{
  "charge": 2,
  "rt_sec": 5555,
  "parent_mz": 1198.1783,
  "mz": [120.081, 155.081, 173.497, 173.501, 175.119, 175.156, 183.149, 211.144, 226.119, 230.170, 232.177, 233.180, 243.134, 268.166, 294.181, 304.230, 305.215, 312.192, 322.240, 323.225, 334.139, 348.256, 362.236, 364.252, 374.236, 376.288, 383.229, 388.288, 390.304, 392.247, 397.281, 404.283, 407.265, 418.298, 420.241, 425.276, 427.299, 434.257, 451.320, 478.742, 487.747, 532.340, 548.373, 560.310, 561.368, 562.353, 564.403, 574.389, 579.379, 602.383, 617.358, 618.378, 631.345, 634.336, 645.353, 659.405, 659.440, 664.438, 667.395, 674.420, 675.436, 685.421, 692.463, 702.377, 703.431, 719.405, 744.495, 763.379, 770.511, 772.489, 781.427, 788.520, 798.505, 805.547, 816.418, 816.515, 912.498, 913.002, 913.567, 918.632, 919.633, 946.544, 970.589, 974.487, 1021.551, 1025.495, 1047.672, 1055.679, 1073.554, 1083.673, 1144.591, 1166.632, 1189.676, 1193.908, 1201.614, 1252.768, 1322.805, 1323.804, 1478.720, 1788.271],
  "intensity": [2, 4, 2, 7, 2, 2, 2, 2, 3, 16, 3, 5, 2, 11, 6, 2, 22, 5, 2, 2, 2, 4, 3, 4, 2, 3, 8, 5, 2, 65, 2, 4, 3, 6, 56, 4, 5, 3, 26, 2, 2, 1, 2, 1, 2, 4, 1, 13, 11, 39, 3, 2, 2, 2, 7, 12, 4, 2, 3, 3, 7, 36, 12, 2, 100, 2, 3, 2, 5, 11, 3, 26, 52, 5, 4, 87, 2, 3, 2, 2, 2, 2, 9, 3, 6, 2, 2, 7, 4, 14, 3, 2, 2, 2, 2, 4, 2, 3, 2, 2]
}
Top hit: (tmtpro)-DPQGNGTVAGFELLLQK(tmtpro) - 0.99
Share of listed intensity explained: 32%; Bonds covered: 14 of 16; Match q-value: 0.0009; Protein: Growth arrest-specific protein 7 (Gas7, O55148); Position in protein: 155-171; Organism: Rattus norvegicus; Observed mass: 2394.342 Da
What each peak is: 451.320 (y1); 579.379 (y2); 692.463 (y3); 805.547 (y4); 918.632 (y5); 1047.672 (y6); 1322.805 (y9); 420.241 (b1); 645.353 (b3); 702.377 (b4); 816.418 (b5); 974.487 (b7); 1073.554 (b8); 1144.591 (b9); 1201.614 (b10); 561.368 (y2-H2O); 562.353 (y2-NH3); 675.436 (y3-NH3); 788.520 (y4-NH3); 392.247 (a1); 617.358 (a3); 334.139 (GFE internal); 120.081 (imm. F); 305.215 (whole tag); 919.633 (y5 isotope); 1323.804 (y9 isotope)

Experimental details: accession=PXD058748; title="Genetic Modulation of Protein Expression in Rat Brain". The sample was prepared from Rattus norvegicus. Digestion was done with trypsin. The measurements used Orbitrap Fusion as the mass spectrometer and HCD for fragmentation.